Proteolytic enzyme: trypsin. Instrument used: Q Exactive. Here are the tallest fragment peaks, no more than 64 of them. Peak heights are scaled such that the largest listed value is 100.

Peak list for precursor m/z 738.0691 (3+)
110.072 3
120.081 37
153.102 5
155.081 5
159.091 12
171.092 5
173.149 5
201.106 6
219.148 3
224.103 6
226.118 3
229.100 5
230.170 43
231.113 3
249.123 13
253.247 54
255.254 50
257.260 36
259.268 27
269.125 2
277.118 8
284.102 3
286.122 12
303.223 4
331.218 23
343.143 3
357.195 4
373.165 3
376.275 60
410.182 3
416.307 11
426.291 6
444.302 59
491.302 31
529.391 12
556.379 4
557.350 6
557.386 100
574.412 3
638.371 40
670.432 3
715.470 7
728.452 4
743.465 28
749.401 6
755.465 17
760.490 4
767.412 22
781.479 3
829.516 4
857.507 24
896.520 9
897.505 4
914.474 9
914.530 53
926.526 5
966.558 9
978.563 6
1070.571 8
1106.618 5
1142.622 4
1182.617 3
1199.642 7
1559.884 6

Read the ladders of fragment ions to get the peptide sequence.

Neutral mass 2211.185 Da (precursor m/z 738.0691, 3+).

y ladder (C-terminus first), start = water + proton (19.018):
y1 376.275: +357.257 = K(+229.16)
y2 491.302: +115.027 = D
y3 638.371: +147.069 = F
y4 767.412: +129.041 = E
y5 914.474: +147.062 = F
y ion 1070.571: +156.097 = a gap that fits R, or G + V (order open)
MH+ - last y ion: 1141.62 = a gap that this step does not resolve

b-ion series, N-terminus onward, starting at 1.007 (a proton):
b1 331.218: +330.211 = T with the terminal +229.16
b2 444.302: +113.084 = L/I
b3 557.386: +113.084 = L/I
b4 743.465: +186.079 = W
b5 857.507: +114.042 = N
b6 914.530: +57.023 = G
b8 1142.622: +228.092 = a gap that fits D + L/I, or E + V, or M + P, or N + N (order open)
b9 1199.642: +57.020 = G

b 1199.642 plus y 914.474 differs from the neutral mass plus two protons by 99.08 = V

These steps get as far as (+229.16)-TLLWNG[228.092]GVFEFDK(+229.16), leaving the gaps open. Read L as L or I.

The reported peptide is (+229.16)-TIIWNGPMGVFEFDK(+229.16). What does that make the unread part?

The gap of 228.092 is PM, calculated 228.093.
The whole peptide comes to 2211.180 Da, against 2211.185 measured.

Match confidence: 99%
Fragment matches: immonium F = 120.08 | internal-GP = 155.08 | immonium W = 159.09 | internal-PM-CO = 201.11 | internal-PM = 229.10 | tag ion = 230.17 | internal-FE-CO = 249.12 | internal-NGP = 269.13 | internal-FE = 277.12 | internal-GPM = 286.12 | a1 = 303.22 | b1 = 331.22 | internal-GPMG = 343.14 | y1 = 376.28 | a2 = 416.31 | b2-H2O = 426.29 | b2 = 444.30 | y2 = 491.30 | a3 = 529.39 | b3 = 557.39 | y3 = 638.37 | a4 = 715.47 | b4 = 743.47 | y4-H2O = 749.40 | y4 = 767.41 | a5 = 829.52 | b5 = 857.51 | b6-H2O = 896.52 | b6-NH3 = 897.51 | y5 = 914.47 | b6 = 914.53 | y7 = 1070.57 | b8 = 1142.62 | b9-NH3 = 1182.62 | b9 = 1199.64